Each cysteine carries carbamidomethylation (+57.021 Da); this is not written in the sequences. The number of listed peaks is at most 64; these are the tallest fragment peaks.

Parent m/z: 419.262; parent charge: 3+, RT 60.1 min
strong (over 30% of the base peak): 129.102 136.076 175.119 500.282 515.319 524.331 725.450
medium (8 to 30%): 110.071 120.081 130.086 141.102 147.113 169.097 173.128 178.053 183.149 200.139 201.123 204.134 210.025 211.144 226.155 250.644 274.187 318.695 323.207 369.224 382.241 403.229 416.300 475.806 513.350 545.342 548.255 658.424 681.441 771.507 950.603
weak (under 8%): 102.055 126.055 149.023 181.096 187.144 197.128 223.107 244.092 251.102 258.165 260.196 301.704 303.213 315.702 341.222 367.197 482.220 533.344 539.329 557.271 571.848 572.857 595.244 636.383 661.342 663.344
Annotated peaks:
  175.119 y1+ +R
  303.213 y2+ +K
  416.300 y3+ +I
  545.342 y4+ +E
  658.424 y5+ +L
  771.507 y6+ +L
  571.848 y9++ +KNE
  200.139 y3-NH3++
  102.055 Imm-E
Interpretation: LKNELLEIKR
Chance of being right: 0.90
Species: Mus musculus
Order not fixed by the main ion series: K2-E4

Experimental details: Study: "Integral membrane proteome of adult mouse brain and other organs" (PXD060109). Derived from Mus musculus. Experimental condition: genotype: wild type; material: lung; extract: integral membrane fraction (carbonate-extracted); time: adult. The protease here was trypsin.